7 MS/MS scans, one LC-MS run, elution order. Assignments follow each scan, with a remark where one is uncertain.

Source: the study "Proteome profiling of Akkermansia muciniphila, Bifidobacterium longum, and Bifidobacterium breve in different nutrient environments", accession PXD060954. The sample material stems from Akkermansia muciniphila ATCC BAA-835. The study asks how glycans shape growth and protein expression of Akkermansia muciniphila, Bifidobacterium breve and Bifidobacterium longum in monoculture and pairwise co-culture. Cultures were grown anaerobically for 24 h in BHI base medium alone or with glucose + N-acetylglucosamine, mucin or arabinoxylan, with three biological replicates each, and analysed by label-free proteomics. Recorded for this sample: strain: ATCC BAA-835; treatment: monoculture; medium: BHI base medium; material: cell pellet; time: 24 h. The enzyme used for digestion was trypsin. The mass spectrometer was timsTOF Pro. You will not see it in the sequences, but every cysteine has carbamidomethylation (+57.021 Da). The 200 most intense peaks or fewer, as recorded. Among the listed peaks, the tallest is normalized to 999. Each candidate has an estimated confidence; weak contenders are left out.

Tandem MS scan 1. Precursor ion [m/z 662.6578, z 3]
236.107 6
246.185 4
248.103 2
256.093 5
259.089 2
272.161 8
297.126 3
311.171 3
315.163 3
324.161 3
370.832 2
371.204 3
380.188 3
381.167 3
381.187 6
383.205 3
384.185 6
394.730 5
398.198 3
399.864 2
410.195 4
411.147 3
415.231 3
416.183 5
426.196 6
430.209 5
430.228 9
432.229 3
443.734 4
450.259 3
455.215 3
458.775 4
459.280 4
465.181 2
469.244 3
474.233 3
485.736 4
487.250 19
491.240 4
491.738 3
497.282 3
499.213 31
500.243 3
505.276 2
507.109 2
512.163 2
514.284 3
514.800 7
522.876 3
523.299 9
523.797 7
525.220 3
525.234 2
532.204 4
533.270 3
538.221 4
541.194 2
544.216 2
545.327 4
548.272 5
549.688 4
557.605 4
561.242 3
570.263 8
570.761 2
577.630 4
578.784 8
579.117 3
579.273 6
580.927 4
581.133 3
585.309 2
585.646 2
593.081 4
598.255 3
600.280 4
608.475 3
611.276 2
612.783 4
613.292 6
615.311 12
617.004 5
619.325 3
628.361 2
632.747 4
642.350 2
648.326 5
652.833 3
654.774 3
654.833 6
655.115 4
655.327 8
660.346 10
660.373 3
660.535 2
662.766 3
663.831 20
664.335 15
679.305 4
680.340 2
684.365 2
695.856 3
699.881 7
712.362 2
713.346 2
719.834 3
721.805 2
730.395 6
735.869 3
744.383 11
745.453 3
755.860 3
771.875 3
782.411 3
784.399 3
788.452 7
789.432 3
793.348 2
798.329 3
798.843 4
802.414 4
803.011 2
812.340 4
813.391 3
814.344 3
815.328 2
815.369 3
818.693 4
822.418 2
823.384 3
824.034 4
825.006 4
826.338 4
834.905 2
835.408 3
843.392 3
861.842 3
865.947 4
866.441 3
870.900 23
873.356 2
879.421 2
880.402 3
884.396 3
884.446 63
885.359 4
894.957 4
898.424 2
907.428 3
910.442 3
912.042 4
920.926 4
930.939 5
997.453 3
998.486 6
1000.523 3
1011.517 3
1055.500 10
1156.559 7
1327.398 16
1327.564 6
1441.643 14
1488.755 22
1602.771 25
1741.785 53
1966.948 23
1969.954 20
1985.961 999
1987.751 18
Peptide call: not identified
Neutral mass: 1984.952 Da

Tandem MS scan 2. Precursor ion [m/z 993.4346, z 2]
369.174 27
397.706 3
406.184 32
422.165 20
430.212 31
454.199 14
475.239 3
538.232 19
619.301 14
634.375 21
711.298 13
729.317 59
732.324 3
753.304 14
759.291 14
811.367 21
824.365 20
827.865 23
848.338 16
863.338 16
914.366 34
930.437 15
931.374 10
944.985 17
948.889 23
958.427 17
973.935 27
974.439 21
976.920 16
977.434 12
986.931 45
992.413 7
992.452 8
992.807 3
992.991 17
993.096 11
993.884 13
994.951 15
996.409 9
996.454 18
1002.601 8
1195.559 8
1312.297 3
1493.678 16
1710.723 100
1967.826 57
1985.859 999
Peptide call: no confident match
Neutral mass: 1984.855 Da

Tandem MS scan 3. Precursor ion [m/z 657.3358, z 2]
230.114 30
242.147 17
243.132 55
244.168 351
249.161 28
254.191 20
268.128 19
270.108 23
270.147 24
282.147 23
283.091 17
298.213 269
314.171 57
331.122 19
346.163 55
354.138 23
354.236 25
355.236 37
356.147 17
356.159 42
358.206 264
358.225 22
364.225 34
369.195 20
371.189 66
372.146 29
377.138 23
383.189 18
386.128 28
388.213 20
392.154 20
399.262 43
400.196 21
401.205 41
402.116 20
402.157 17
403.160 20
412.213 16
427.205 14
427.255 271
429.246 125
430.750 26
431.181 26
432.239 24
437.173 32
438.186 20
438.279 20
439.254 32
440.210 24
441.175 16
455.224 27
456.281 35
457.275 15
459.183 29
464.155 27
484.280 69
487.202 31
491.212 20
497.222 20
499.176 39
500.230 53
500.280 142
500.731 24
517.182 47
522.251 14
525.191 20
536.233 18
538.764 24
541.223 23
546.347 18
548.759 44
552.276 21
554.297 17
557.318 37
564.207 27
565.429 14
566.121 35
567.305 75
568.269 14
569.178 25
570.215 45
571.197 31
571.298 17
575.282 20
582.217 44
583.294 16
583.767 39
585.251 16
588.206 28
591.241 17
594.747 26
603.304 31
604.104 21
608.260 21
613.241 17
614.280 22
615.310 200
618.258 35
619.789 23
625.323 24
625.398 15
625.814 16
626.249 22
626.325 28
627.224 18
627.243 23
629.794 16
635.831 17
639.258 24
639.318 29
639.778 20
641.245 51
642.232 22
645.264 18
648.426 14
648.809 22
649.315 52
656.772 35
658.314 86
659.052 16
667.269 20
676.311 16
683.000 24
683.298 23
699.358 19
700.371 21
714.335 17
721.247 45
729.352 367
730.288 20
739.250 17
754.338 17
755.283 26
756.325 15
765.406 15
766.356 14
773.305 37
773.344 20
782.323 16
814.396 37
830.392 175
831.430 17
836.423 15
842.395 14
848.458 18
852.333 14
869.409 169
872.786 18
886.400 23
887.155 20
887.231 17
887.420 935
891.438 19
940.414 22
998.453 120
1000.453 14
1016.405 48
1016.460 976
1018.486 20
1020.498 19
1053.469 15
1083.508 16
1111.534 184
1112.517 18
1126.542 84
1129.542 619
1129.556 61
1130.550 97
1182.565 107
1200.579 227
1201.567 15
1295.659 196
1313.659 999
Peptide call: no reliable match
Neutral mass: 1312.657 Da

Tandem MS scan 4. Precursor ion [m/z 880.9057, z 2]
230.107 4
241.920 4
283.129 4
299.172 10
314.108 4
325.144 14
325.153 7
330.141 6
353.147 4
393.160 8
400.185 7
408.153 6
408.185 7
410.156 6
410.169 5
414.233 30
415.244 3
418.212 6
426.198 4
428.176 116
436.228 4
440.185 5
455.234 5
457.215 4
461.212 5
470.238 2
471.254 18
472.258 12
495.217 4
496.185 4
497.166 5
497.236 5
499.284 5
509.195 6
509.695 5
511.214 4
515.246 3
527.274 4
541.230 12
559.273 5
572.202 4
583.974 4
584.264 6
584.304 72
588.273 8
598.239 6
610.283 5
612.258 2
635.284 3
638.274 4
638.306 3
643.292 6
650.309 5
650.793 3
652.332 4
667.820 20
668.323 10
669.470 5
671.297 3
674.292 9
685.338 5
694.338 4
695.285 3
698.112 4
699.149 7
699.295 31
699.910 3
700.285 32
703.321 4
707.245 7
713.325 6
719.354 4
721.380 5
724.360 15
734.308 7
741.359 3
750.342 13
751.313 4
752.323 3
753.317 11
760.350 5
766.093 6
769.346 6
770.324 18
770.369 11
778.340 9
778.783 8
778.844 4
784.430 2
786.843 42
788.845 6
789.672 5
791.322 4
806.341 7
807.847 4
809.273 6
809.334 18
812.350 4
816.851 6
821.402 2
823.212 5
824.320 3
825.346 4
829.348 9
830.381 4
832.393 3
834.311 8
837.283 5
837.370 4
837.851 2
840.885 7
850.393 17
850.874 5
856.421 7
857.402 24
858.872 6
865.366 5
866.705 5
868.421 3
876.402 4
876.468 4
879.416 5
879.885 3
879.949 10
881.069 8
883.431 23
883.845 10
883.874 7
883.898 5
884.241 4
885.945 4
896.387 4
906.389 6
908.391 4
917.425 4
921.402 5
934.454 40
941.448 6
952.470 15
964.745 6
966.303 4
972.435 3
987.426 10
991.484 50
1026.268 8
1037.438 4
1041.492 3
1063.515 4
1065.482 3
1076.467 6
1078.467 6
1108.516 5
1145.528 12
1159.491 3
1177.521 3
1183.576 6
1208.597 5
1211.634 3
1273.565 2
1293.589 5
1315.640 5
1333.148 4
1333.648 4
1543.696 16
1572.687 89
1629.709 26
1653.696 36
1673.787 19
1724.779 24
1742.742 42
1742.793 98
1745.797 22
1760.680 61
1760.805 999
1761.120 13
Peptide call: no peptide assigned
Neutral mass: 1759.797 Da

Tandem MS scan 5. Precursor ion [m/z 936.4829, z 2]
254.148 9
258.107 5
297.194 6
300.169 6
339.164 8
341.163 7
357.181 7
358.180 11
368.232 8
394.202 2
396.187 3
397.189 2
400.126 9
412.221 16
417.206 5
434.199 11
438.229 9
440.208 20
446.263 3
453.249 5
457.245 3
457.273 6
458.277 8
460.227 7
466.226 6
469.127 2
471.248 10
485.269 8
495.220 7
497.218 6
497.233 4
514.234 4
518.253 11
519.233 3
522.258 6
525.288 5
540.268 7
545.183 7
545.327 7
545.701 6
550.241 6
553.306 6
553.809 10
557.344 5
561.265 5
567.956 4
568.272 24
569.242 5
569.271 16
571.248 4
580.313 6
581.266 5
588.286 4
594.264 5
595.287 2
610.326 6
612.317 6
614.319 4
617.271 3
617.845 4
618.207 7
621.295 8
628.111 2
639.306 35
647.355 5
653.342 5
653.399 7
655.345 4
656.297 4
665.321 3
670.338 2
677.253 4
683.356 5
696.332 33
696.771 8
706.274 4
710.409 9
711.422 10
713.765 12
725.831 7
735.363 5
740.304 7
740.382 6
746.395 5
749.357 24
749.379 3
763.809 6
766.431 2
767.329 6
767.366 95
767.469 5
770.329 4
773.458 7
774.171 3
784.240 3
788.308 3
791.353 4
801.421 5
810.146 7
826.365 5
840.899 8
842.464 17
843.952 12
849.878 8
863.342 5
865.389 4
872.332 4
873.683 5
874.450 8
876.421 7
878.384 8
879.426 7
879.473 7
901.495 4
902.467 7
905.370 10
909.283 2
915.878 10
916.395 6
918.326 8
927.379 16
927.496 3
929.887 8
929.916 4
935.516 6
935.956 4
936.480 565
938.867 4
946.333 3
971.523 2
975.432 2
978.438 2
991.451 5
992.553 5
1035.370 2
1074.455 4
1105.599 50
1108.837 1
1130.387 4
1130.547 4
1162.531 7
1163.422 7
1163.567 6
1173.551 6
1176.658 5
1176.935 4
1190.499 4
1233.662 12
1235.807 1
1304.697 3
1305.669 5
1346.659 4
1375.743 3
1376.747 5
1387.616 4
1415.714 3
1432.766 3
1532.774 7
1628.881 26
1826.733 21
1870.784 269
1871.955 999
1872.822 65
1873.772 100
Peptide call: no reliable match
Neutral mass: 1870.951 Da

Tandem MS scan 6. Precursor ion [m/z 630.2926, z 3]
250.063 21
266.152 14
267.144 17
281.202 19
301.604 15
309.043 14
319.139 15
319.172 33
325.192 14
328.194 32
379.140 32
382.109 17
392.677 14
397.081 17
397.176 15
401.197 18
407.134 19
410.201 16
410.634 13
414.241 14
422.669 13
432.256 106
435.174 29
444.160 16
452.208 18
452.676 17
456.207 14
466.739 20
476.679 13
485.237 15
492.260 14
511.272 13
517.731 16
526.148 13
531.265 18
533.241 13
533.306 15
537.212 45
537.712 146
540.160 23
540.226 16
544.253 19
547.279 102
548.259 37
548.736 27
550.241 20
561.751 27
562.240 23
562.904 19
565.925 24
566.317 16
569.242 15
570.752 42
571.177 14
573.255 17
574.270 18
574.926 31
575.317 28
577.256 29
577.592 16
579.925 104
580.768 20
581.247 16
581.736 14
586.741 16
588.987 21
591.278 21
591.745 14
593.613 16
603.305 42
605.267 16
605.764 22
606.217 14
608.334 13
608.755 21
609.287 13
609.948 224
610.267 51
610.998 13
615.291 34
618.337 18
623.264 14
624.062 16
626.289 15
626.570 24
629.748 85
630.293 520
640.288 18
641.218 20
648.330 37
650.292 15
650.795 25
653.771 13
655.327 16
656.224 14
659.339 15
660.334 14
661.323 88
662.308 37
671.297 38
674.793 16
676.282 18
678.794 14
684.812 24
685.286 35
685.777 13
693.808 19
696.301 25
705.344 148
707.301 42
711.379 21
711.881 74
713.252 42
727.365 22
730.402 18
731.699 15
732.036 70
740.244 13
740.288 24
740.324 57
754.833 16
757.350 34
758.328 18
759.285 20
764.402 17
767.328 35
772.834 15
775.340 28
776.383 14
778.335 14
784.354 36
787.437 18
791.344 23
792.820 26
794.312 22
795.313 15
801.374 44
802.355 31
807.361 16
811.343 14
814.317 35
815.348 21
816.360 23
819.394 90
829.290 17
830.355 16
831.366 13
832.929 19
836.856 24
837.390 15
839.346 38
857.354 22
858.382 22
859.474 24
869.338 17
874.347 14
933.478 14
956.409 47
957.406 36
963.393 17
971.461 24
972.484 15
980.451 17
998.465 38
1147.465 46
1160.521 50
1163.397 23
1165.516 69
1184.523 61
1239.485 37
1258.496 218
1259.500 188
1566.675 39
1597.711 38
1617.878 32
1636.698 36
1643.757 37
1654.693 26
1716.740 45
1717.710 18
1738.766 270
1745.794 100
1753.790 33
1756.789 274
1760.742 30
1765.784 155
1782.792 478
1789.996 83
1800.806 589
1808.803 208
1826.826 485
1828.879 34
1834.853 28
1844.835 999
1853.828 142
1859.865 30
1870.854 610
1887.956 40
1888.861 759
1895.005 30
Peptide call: unassigned
Neutral mass: 1887.856 Da

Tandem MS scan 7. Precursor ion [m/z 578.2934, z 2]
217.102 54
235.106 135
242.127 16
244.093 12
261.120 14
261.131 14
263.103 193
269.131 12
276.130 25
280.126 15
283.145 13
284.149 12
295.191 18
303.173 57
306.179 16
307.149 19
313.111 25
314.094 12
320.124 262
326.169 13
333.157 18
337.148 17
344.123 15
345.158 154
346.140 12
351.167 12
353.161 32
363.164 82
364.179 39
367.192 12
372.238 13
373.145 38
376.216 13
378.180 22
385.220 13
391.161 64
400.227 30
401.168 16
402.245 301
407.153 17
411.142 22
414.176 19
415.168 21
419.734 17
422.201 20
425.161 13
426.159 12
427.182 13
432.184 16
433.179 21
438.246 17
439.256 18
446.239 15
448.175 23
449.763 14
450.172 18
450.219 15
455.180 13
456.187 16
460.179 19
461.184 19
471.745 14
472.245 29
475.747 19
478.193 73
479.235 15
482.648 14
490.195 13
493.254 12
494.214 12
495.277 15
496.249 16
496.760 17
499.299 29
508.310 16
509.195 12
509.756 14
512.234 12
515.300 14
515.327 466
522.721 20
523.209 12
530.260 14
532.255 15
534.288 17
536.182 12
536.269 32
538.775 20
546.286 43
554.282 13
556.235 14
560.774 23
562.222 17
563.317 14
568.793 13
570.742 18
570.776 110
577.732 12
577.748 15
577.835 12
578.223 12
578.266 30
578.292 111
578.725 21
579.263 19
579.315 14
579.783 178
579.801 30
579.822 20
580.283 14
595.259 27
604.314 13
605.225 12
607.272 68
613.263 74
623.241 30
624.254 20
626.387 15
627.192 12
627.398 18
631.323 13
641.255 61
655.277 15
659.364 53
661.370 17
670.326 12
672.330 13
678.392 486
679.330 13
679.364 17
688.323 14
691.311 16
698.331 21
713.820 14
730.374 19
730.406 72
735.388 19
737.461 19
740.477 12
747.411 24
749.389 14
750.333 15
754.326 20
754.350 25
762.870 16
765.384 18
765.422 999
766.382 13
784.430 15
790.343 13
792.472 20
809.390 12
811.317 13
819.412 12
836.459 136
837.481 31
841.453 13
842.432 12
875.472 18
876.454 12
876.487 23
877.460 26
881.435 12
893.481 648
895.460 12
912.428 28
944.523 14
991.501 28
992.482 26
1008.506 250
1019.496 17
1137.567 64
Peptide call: no peptide assigned
Neutral mass: 1154.572 Da